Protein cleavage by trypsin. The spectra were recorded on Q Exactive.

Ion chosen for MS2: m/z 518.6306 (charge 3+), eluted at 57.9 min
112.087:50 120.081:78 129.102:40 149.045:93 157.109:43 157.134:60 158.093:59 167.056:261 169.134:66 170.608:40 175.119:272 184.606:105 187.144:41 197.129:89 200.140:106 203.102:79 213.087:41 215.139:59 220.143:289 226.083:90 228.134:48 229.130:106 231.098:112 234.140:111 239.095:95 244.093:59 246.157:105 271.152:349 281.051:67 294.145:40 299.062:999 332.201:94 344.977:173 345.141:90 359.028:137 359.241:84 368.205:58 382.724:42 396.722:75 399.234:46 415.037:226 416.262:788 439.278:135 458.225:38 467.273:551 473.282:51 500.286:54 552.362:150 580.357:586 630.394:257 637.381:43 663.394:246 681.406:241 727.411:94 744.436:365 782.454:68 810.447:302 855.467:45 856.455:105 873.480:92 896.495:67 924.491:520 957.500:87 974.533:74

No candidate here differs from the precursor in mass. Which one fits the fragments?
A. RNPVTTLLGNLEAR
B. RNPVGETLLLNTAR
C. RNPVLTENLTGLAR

(C)

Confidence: 99%
Fragment matches: [(175.119, "y1+ +R"), (246.157, "y2+ +A"), (359.241, "y3+ +L"), (416.262, "y4+ +G"), (630.394, "y6+ +LT"), (744.436, "y7+ +N"), (873.480, "y8+ +E"), (974.533, "y9+ +T"), (271.152, "b2+ +RN"), (368.205, "b3+ +P"), (184.606, "b3++"), (467.273, "b4+ +V"), (234.140, "b4++"), (580.357, "b5+ +L"), (681.406, "b6+ +T"), (810.447, "b7+ +E"), (924.491, "b8+ +N"), (157.109, "y1-H2O+"), (158.093, "y1-NH3+"), (229.130, "y2-NH3+"), (399.234, "y4-NH3+"), (500.286, "y5-NH3+"), (727.411, "y7-NH3+"), (855.467, "y8-H2O+"), (856.455, "y8-NH3+"), (957.500, "y9-NH3+"), (663.394, "b6-H2O+"), (332.201, "b6-H2O++"), (396.722, "b7-H2O++"), (439.278, "a4+"), (552.362, "a5+"), (782.454, "a7+"), (896.495, "a8+"), (169.134, "int(PV-CO)"), (187.144, "int(LT-CO)"), (197.129, "int(PV)"), (200.140, "int(NL-CO)"), (203.102, "int(TE-CO)"), (213.087, "int(TE-H2O)"), (215.139, "int(LT)"), (226.083, "int(EN-H2O)"), (228.134, "int(NL)"), (231.098, "int(TE)"), (244.093, "int(EN)"), (345.141, "int(TEN)"), (458.225, "int(LTEN)"), (112.087, "R-NH3 immonium")]